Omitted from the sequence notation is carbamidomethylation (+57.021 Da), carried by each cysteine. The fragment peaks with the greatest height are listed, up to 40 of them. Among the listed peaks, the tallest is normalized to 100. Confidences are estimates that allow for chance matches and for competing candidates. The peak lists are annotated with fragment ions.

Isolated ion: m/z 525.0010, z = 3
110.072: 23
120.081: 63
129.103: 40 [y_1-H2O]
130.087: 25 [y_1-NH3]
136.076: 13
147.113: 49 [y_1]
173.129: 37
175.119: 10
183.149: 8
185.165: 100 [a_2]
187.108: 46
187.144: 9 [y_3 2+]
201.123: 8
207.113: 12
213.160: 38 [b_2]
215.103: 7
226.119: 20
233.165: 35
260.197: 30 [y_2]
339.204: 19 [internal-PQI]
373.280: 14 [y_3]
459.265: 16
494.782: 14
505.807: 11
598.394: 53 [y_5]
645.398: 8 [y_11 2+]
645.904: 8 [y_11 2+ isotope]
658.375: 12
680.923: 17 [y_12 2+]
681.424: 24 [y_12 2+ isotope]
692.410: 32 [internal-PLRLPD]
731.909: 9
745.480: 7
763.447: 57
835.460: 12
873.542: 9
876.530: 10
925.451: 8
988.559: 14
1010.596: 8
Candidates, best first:
* VIAPLRLPDPQILK - 90%
Modifications: none
Chemical formula: C74H129N19O18
Monoisotopic mass: 1571.9763 Da
Precursor mass error: +3.1 ppm
Matched intensity: 50%
Bonds covered: 6 of 13
Order taken from the database: V1-I2, P4-D9, P10-Q11

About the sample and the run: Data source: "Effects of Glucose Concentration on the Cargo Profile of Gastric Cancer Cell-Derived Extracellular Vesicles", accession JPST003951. The sample was sourced from Mus musculus. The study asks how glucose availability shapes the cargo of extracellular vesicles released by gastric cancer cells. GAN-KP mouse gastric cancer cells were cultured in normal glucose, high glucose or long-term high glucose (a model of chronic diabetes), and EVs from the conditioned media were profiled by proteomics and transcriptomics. Proteins were subjected to digestion with trypsin. MS used: Q Exactive.